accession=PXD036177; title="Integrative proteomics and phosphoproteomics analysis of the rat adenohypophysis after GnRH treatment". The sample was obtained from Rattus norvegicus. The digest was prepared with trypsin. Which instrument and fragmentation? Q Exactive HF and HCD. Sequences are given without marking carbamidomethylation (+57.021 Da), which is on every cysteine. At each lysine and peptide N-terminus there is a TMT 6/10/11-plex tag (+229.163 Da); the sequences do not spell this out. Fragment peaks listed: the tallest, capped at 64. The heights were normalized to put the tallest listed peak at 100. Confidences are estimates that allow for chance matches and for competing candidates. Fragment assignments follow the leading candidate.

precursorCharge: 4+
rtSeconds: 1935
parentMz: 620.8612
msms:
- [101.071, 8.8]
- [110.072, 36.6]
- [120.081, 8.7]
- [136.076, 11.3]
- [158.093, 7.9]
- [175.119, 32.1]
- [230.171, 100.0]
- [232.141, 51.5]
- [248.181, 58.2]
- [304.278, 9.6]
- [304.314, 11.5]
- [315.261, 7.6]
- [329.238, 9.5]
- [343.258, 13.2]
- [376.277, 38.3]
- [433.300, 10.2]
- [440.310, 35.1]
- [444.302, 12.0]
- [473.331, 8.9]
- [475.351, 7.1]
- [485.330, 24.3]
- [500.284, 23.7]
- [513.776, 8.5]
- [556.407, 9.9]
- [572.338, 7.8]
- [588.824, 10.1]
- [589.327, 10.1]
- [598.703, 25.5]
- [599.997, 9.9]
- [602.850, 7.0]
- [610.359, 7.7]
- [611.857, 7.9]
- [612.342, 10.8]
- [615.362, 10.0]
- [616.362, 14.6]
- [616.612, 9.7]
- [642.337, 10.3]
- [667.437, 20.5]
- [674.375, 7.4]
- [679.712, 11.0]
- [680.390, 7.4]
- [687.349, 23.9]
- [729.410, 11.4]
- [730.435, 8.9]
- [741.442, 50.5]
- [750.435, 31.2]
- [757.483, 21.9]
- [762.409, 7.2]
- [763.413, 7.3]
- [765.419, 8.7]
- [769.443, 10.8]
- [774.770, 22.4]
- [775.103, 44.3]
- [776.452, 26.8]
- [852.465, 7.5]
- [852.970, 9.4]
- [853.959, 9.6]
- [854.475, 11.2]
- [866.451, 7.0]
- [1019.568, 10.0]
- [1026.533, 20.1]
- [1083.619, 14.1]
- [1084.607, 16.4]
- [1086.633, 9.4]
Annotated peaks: 175.119: y1 +R; 232.141: y2 +G; 687.349: y7; 572.338: y9++ +VK; 741.442: y12++ +PIQ; 679.712: y17+++; 444.302: b2 +TL; 729.410: b5 +PGM; 500.284: b7++ +NR; 598.703: b12+++; 750.435: b17+++; 769.443: b18+++ +G; 158.093: y1-NH3; 616.362: prec-H2O++++; 616.612: prec-NH3++++; 101.071: immonium Q; 230.171: whole tag
Peptide: TLPGMNRPIQVKPAASEGR
Estimated confidence: 90%
Alternatives: nothing close
PTMs: only the fixed ones
Calculated monoisotopic mass: 2479.4099 Da
Cleavages seen: 7 of 18
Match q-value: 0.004
Protein: CUGBP, Elav-like family member 6 (Celf6, A0A8I6GE07)
Protein positions: 112-130
Organism: Rattus norvegicus
Order not fixed by the main ion series: T1-L2, P3-M5, N6-R7, P8-Q10, V11-K12, P13-E17